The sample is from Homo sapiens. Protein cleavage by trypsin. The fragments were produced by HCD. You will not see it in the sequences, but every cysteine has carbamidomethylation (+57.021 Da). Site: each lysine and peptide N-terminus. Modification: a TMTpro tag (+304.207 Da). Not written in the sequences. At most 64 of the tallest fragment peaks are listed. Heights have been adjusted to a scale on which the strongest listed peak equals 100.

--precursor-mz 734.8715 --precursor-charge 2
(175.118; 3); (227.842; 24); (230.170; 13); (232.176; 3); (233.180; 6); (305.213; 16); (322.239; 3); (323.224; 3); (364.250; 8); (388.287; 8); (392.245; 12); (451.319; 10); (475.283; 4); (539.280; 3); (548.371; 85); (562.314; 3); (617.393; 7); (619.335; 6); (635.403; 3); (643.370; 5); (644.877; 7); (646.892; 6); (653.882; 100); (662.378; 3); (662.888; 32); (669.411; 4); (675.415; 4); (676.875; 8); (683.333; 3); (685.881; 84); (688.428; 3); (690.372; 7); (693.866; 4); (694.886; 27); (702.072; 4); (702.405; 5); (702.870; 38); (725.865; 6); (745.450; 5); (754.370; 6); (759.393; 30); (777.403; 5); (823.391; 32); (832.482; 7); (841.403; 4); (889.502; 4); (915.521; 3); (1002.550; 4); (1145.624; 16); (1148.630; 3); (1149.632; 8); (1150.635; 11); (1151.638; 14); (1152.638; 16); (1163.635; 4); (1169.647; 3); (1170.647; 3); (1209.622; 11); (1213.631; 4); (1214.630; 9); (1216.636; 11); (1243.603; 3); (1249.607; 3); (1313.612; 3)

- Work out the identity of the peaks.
  451.319 (y1) | 548.371 (y2) | 392.245 (b1) | 539.280 (b2) | 683.333 (b4) | 754.370 (b5) | 617.393 (y3-H3PO4) | 688.428 (y4-H3PO4) | 745.450 (y5-H3PO4) | 832.482 (y6-H3PO4) | 475.283 (b2-CH4SO) | 562.314 (b3-CH4SO) | 619.335 (b4-CH4SO) | 690.372 (b5-CH4SO) | 823.391 (b6-H3PO4) | 364.250 (a1) | 685.881 (prec-H3PO4++) | 702.870 (prec-CH4SO++) | 725.865 (prec-H2O++) | 305.213 (cleaved tag)

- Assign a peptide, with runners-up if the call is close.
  {"SM[Oxidation]SGAS[Phospho]PK": 0.99}

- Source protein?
  M-phase inducer phosphatase 1 (CDC25A, P30304), residues 293 to 300.

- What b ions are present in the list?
  b1, b2, b4 and b5.

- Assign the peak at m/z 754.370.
  The annotation at m/z 754.370 is b5, which stands for the first 5 residues (SMSGA), charge 1+.